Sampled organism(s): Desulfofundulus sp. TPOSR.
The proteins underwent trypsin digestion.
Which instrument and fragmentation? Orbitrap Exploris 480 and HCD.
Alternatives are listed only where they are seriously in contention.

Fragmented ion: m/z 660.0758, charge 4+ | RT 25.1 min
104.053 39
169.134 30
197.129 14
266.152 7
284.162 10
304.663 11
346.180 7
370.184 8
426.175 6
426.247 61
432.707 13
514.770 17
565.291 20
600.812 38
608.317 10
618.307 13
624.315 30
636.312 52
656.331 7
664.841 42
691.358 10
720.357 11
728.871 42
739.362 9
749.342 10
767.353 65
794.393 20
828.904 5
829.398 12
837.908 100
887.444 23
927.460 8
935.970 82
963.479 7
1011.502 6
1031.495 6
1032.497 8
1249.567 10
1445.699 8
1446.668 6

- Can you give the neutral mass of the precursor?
  The expression (m/z − 1.00728) × 4 evaluates to 2636.274 Da.

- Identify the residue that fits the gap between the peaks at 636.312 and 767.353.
  gap=131.041; residue=methionine (M); residue mass=131.040

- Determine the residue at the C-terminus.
  Arginine [R].

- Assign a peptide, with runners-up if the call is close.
    GSHSGPLMPVSMQQATPSRFDGPPR (confidence 99%)

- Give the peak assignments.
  [(104.053, "immonium M"), (169.134, "int. PV-CO"), (197.129, "int. PV"), (266.152, "int. PVS-H2O"), (284.162, "int. PVS"), (426.175, "b5"), (426.247, "y4"), (432.707, "b9^2"), (514.770, "y9^2"), (565.291, "y10^2"), (600.812, "y11^2"), (608.317, "a7"), (618.307, "b7-H2O"), (624.315, "y17^3"), (636.312, "b7"), (656.331, "y12-NH3^2"), (664.841, "y12^2"), (720.357, "y13-NH3^2"), (728.871, "y13^2"), (739.362, "a8"), (749.342, "b8-H2O"), (767.353, "b8"), (794.393, "y14^2"), (828.904, "y15-H2O^2"), (829.398, "y15-NH3^2"), (837.908, "y15^2"), (887.444, "y16^2"), (927.460, "y17-NH3^2"), (935.970, "y17^2"), (963.479, "b10"), (1011.502, "y9-NH3"), (1032.497, "b11-H2O")]

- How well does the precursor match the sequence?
  A theoretical m/z of 660.0720 puts the error at +5.8 ppm.

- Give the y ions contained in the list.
  y4, y9, y10, y11, y12, y13, y14, y15, y16 and y17.